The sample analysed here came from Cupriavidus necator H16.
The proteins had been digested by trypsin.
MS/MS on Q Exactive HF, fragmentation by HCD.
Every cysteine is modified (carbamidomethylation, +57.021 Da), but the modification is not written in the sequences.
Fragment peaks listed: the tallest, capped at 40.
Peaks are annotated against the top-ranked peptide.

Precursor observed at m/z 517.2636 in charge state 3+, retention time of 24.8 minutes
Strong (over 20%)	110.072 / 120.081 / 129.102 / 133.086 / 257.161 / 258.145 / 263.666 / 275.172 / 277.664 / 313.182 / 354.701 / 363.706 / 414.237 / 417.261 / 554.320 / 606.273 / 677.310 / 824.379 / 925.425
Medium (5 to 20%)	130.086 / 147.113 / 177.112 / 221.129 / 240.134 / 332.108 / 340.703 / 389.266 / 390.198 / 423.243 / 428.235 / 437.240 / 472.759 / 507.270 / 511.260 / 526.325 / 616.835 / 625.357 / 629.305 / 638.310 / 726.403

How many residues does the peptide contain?
Number of residues: 13.

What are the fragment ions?
ion	m/z
y1	147.113
y2	275.172
y3	390.198
y5	606.273
y6	677.310
y7	824.379
y8	925.425
b3	417.261
b4	554.320
b4++	277.664
b5	625.357
b5++	313.182
b6	726.403
b6++	363.706
b7++	437.240
b8++	472.759
b11++	638.310
y1-H2O	129.102
y1-NH3	130.086
y2-H2O	257.161
y2-NH3	258.145
b6-H2O++	354.701
b7-H2O++	428.235
b9-H2O++	507.270
b11-H2O++	629.305
a3	389.266
a4	526.325
prec-H2O+++	511.260
internal SED	332.108
immonium H	110.072
immonium F	120.081

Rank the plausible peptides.
RLFHATFASEDQK (almost certain, 99%)

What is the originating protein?
enoyl-CoA hydratase (H16_A3307, Q0K6J5), residues 229 to 241.